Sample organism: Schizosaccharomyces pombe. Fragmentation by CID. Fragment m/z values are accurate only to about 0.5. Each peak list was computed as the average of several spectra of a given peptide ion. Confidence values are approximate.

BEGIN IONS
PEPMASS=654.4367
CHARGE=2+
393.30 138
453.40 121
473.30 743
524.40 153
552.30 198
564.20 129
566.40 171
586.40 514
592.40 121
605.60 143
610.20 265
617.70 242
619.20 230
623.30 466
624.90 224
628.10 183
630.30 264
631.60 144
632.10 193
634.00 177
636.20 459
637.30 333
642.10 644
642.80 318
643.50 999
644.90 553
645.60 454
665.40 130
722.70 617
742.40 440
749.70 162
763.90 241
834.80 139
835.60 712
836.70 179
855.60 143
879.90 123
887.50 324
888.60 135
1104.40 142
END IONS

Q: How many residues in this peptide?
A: It has 13 residues.

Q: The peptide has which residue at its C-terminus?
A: K, lysine.

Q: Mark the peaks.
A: 473.30 (y_5); 586.40 (y_6); 643.50 (y_7); 742.40 (y_8); 855.60 (y_9); 453.40 (b_4); 566.40 (b_5); 665.40 (b_6); 722.70 (b_7); 835.60 (b_8); 645.60 (parent-H2O++); 836.70 (b_8 iso1)

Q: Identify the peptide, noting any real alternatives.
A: LIIILVGIPATGK, probability 99%

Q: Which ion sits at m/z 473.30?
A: The peak at m/z 473.30 comes from y_5, that is, the last 5 residues (PATGK), charge 1+.

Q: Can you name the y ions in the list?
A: y5, y6, y7, y8 and y9.

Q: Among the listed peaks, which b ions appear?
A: b4, b5, b6, b7 and b8.

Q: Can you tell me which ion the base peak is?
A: Identity of m/z 643.50: y_7 - the last 7 residues (GIPATGK), charge 1+.